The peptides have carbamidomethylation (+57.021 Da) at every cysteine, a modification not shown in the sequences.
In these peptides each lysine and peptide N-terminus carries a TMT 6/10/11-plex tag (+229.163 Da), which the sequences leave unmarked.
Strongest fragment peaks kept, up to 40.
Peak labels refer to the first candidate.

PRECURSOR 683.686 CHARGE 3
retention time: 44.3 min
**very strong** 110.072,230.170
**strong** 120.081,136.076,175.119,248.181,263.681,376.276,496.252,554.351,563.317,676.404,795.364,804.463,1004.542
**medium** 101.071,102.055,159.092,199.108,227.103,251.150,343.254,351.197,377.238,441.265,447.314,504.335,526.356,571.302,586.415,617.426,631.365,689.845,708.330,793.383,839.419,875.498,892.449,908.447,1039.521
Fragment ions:
Imm-H 110.07
tag ion 230.17
Imm-F 120.08
y(7) 795.36
y(4) 496.25
b(6) 1004.54
y(1) 175.12
Imm-Y 136.08
b(4) 804.46
b(3) 676.40
b(2) 563.32
y(6) 708.33
b(5) 875.50
y(8) 908.45
b(1) 377.24
Imm-W 159.09
Imm-Q 101.07
Imm-E 102.06
b(7)(2+) 571.30
int HL 251.15
Rank 1: FWLQAEHLSPDASYR
Confidence in the match: very strong, 99%
Modified residues: only the fixed ones; Chemical formula: C92[13C]4H138N23[15N]O26; Share of listed intensity explained: 64%; Bond coverage: 11 of 14; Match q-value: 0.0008; Organism: Homo sapiens; Neutral mass: 2048.036 Da

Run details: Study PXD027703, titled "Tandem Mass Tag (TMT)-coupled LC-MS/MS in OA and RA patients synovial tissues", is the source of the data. The sample was taken from Homo sapiens. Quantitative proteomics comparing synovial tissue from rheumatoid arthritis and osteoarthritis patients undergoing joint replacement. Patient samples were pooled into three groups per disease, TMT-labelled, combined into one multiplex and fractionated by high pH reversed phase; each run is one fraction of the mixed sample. Recorded for this sample: run type: fraction series; material: synovial tissue; mixed groups: rheumatoid arthritis pools and osteoarthritis pools; extract: high pH reversed-phase peptide fraction. The proteins were cleaved with trypsin. Setup: Q Exactive, HCD.